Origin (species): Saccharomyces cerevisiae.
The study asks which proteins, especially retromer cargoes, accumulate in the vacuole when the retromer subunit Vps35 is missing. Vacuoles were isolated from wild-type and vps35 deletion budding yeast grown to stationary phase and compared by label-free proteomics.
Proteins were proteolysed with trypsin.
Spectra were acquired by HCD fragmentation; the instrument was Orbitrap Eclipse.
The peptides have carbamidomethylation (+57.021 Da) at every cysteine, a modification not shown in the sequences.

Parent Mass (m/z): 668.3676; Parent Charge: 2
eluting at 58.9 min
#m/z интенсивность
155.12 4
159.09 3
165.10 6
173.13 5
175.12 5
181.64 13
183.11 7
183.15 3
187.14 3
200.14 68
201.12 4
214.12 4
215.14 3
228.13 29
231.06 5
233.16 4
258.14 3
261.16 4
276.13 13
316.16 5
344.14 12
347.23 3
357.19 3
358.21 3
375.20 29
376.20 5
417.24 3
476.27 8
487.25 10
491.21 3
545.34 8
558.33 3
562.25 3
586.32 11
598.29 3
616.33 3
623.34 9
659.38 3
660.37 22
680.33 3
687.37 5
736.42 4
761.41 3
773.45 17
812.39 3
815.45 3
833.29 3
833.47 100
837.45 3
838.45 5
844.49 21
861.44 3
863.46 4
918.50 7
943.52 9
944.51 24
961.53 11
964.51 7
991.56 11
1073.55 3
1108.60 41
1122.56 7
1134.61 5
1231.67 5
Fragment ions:
347.23 y(3) +VTK
476.27 y(4) +E
623.34 y(5) +F
736.42 y(6) +L
833.47 y(7) +P
417.24 y(7)^2
961.53 y(8) +Q
1108.60 y(9) +F
228.13 b(2) +NL
375.20 b(3) +F
943.52 y(8)-H2O
944.51 y(8)-NH3
357.19 b(3)-H2O
200.14 a(2)
173.13 internal VT-CO
183.11 internal VT-H2O
201.12 internal VT
233.16 internal LF-CO
261.16 internal LF
276.13 internal FQ
358.21 internal PLF
487.25 internal PLFE
586.32 internal PLFEV
687.37 internal PLFEVT
Top candidate: NLFQPLFEVTK
Match confidence: 99%
Also possible: none found
Modified residues: none; Monoisotopic mass: 1334.7234 Da; Precursor mass error: -2.1 ppm; Cleavages seen: 7 of 10; Species: Saccharomyces cerevisiae